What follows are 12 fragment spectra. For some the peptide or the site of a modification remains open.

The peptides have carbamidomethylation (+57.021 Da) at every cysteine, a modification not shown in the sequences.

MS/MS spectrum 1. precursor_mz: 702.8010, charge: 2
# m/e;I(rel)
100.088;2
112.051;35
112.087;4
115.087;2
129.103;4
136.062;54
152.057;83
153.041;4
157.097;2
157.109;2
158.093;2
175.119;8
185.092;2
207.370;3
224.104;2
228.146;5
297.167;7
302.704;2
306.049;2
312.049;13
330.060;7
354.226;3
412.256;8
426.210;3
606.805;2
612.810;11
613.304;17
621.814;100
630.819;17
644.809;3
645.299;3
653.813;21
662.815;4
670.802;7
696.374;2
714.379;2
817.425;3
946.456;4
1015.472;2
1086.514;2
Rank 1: RAS(ph)EANISSSM(ox)R
ID confidence: probable, 85%
Modifications: phosphorylation on S3 and oxidation on M11 | Source protein: HTH CENPB-type domain-containing protein (NCU00392, Q7RYR8) | Protein positions: 276-287 | Observed mass: 1403.587 Da
Fragment assignments:
175.119 → y1
228.146 → b2
157.109 → y1-H2O
158.093 → y1-NH3
946.456 → y9-CH4SO
297.167 → b3-H3PO4
426.210 → b4-H3PO4
653.813 → precursor-H3PO4++
670.802 → precursor-CH4SO++
112.087 → imm R-NH3

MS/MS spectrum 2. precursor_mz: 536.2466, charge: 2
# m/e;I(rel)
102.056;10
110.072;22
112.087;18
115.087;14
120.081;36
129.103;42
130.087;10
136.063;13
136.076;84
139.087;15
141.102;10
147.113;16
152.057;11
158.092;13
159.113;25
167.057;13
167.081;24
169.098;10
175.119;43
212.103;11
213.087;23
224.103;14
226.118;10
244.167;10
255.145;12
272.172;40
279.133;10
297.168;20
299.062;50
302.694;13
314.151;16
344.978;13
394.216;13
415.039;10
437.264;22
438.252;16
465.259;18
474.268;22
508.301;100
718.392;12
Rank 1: SVS(ph)PFTTPR
ID confidence: favoured, 70%
Runners-up: S(ph)VSPFTTPR, outside chance, 30%
Source protein: Universal stress protein family domain-containing protein (NCU04807, V5IKM4) | Protein positions: 46-54 | Observed mass: 1070.479 Da
Fragment assignments under the best match:
175.119 → y1
272.172 → y2
474.268 → y4
718.392 → y6
158.092 → y1-NH3
255.145 → y2-NH3
394.216 → y7-H3PO4++
169.098 → b2-H2O
159.113 → a2
112.087 → imm R-NH3
120.081 → imm F

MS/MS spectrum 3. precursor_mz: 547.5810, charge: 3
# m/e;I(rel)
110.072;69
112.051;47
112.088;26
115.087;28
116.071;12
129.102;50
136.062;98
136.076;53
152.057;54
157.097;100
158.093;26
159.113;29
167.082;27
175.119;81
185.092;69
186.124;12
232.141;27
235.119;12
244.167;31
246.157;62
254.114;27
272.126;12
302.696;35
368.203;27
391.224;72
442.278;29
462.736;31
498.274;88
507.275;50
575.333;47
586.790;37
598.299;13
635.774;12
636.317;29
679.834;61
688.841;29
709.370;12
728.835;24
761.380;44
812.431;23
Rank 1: SPSVADRS(ph)PSTTEAR
ID confidence: probable, 85%
Modifications: phosphorylation on S8 | Source protein: ADF-H domain-containing protein (NCU00432, U9W3H7) | Protein positions: 889-903 | Observed mass: 1639.721 Da
Fragment assignments:
175.119 → y1
246.157 → y2
761.380 → y7
635.774 → y11++
728.835 → y13++
185.092 → b2
272.126 → b3
158.093 → y1-NH3
586.790 → y11-H3PO4++
636.317 → y12-H3PO4++
679.834 → y13-H3PO4++
167.082 → b2-H2O
254.114 → b3-H2O
157.097 → a2
112.088 → imm R-NH3

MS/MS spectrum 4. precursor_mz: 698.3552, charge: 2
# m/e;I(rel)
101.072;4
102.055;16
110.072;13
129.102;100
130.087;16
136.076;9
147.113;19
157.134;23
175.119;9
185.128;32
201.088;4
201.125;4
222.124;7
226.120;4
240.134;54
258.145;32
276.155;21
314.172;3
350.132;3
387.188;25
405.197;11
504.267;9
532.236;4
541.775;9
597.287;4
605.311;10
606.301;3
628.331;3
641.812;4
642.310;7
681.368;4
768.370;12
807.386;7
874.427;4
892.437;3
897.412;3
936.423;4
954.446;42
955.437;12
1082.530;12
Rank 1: IAEKGEYTVEEK
ID confidence: secure, 99%
Modifications: none | Source protein: V-type proton ATPase catalytic subunit A (vma-1, P11592) | Protein positions: 175-186 | Observed mass: 1394.696 Da
Fragment assignments:
147.113 → y1
276.155 → y2
405.197 → y3
504.267 → y4
605.311 → y5
768.370 → y6
897.412 → y7
954.446 → y8
1082.530 → y9
541.775 → y9++
606.301 → y10++
641.812 → y11++
185.128 → b2
314.172 → b3
628.331 → b6
892.437 → b8
129.102 → y1-H2O
130.087 → y1-NH3
258.145 → y2-H2O
387.188 → y3-H2O
936.423 → y8-H2O
597.287 → y10-H2O++
874.427 → b8-H2O
157.134 → a2
201.088 → internal AE
201.125 → internal TV
350.132 → internal GEY
102.055 → imm E
136.076 → imm Y
642.310 → y11++ iso1

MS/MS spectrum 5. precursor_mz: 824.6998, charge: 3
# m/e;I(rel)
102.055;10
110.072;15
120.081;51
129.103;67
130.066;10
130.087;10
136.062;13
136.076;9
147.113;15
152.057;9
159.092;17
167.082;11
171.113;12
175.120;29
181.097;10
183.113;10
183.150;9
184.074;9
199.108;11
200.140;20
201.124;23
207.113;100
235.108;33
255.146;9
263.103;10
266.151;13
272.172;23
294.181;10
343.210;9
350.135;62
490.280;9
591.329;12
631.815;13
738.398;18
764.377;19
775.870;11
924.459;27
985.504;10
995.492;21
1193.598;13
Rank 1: SFDISAKS(ph)PVS(ph)PTAGEFTFAPR
ID confidence: favoured, 80%
Runners-up: SFDIS(ph)AKSPVS(ph)PTAGEFTFAPR, outside chance, 20%
Source protein: Uncharacterized protein (NCU00521, Q7SCL6) | Protein positions: 123-144 | Observed mass: 2471.078 Da
Fragment assignments under the best match:
175.120 → y1
272.172 → y2
343.210 → y3
490.280 → y4
591.329 → y5
738.398 → y6
924.459 → y8
995.492 → y9
1193.598 → y11
235.108 → b2
350.135 → b3
255.146 → y2-NH3
631.815 → y12-H3PO4++
207.113 → a2
171.113 → internal PT-CO
181.097 → internal PT-H2O
183.113 → internal IS-H2O
199.108 → internal PT
200.140 → internal AK
201.124 → internal IS
263.103 → internal FD
102.055 → imm E
120.081 → imm F

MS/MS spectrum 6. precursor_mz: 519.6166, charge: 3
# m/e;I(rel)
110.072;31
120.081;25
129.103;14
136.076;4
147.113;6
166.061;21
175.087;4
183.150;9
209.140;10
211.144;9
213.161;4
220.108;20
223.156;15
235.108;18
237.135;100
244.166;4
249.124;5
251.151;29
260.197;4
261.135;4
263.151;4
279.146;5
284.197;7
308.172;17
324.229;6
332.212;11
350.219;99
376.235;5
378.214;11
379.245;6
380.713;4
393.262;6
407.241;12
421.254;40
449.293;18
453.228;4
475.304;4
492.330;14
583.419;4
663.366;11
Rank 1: DFTDKYGFPIIIK
ID confidence: probable, 90%
Modifications: none | Source protein: Pyruvate carboxylase (suc, Q7SHV6) | Protein positions: 185-197 | Observed mass: 1555.828 Da
Fragment assignments:
147.113 → y1
260.197 → y2
583.419 → y5
129.103 → y1-H2O
235.108 → a2
120.081 → imm F
136.076 → imm Y

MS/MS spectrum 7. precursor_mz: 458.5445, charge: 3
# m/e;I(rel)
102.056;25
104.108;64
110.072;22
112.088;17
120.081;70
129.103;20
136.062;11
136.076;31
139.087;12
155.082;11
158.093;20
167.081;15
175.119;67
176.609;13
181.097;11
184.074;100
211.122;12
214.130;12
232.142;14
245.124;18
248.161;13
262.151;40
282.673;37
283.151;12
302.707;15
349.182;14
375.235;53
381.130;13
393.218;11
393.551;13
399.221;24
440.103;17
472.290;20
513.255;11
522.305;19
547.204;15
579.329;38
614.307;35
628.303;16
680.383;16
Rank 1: GRS(ph)PSETGFISR
ID confidence: secure, 98%
Modifications: phosphorylation on S3 | Source protein: Uncharacterized protein (NCU04661, Q7S3B3) | Protein positions: 802-813 | Observed mass: 1372.612 Da
Fragment assignments:
175.119 → y1
262.151 → y2
375.235 → y3
522.305 → y4
579.329 → y5
214.130 → b2
381.130 → b3
158.093 → y1-NH3
245.124 → y2-NH3
283.151 → b3-H3PO4
547.204 → b5-H2O
102.056 → imm E
112.088 → imm R-NH3
120.081 → imm F

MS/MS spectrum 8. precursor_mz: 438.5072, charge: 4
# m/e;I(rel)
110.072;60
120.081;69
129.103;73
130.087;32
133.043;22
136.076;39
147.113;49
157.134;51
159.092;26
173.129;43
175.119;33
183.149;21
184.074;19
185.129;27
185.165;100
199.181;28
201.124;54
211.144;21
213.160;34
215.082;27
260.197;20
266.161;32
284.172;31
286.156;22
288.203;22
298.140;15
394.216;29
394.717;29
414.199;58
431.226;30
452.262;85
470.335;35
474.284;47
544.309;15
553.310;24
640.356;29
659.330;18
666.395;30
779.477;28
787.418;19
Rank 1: KTSNIDLSLILTPAHK
ID confidence: secure, 99%
Modifications: none | Source protein: Glutamate synthase [NADH] (en(am)-2, V5IN94) | Protein positions: 1262-1277 | Observed mass: 1750.000 Da
Fragment assignments:
147.113 → y1
284.172 → y2
452.262 → y4
553.310 → y5
666.395 → y6
779.477 → y7
159.092 → b3++
431.226 → b4
544.309 → b5
659.330 → b6
129.103 → y1-H2O
130.087 → y1-NH3
266.161 → y2-H2O
414.199 → b4-NH3
110.072 → imm H

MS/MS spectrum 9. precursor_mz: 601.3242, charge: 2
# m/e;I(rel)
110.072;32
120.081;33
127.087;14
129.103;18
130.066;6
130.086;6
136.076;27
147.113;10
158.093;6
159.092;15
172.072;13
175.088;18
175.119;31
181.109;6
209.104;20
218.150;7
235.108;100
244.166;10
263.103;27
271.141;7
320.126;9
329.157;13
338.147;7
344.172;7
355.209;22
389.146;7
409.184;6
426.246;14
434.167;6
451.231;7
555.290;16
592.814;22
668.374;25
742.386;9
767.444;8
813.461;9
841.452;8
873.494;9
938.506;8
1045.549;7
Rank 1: RGDTQLAVWR
ID confidence: secure, 99%
Modifications: none | Source protein: Nitrite reductase [NAD(P)H] (nit-6, P38681) | Protein positions: 960-969 | Observed mass: 1200.634 Da
Fragment assignments:
175.119 → y1
873.494 → y7
1045.549 → y9
329.157 → b3
742.386 → b7
841.452 → b8
158.093 → y1-NH3
344.172 → y2-NH3
813.461 → a8
592.814 → precursor-NH3++
159.092 → imm W

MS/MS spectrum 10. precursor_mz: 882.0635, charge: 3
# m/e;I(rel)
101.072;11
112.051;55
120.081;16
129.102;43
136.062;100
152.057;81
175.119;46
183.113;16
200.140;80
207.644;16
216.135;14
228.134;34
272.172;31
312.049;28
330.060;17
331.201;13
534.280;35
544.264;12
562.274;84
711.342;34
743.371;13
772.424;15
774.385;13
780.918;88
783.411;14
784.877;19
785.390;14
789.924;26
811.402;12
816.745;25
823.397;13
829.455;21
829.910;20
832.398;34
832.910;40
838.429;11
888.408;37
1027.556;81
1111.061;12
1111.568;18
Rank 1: NLSDQSKDPS(ph)RAGT(ph)PTGGPSTVVGR
ID confidence: uncertain, 50%
Runners-up: NLS(ph)DQSKDPSRAGT(ph)PTGGPSTVVGR, outside chance, 15%; NLSDQS(ph)KDPSRAGT(ph)PTGGPSTVVGR, outside chance, 15%; NLS(ph)DQSKDPS(ph)RAGTPTGGPSTVVGR, outside chance, 5%
Source protein: Uncharacterized protein (NCU02898, Q7SHK6) | Protein positions: 765-789 | Observed mass: 2643.169 Da
Fragment assignments under the best match:
175.119 → y1
829.455 → y9
1027.556 → y11
228.134 → b2
888.408 → b8
829.910 → y17-H3PO4++
200.140 → a2
101.072 → imm Q

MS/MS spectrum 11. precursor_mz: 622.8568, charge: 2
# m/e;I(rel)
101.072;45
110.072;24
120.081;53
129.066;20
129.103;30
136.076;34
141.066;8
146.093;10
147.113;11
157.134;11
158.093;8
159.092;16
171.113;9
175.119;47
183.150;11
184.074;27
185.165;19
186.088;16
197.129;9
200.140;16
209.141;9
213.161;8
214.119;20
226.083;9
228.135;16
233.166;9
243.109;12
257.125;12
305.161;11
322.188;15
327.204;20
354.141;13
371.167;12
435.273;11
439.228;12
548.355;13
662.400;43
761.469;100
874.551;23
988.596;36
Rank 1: AGQNIVNLLFR
ID confidence: secure, 99%
Modifications: none | Source protein: EF hand domain-containing protein (NCU02115, Q7SCY9) | Protein positions: 134-144 | Observed mass: 1243.699 Da
Fragment assignments:
175.119 → y1
322.188 → y2
435.273 → y3
548.355 → y4
662.400 → y5
761.469 → y6
874.551 → y7
988.596 → y8
129.066 → b2
257.125 → b3
371.167 → b4
158.093 → y1-NH3
305.161 → y2-NH3
354.141 → b4-NH3
101.072 → a2
185.165 → internal IV-CO
186.088 → internal GQ
200.140 → internal NI-CO
213.161 → internal IV
214.119 → internal VN
228.135 → internal NI
243.109 → internal QN
327.204 → internal NIV
120.081 → imm F

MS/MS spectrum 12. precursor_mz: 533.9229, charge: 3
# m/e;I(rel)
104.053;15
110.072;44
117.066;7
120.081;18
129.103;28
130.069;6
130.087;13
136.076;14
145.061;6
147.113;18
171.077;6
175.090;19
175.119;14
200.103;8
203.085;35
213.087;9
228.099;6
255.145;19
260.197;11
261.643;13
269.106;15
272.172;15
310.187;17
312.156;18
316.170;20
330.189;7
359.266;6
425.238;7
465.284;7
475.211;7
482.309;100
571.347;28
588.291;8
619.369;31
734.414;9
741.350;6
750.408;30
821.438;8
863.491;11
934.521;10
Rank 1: AEHHLVFDMGAGSTK
ID confidence: uncertain, 60%
Observed mass: 1598.747 Da
Fragment assignments:
147.113 → y1
475.211 → b4
588.291 → b5
129.103 → y1-H2O
130.087 → y1-NH3
104.053 → imm M
110.072 → imm H
120.081 → imm F

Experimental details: Organism of origin: Neurospora crassa. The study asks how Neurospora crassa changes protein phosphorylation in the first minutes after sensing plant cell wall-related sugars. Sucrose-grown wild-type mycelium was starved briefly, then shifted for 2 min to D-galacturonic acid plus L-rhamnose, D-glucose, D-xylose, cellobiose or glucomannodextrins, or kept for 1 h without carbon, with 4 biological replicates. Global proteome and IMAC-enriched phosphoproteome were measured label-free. enzyme=trypsin. Analysis was carried out on Q Exactive.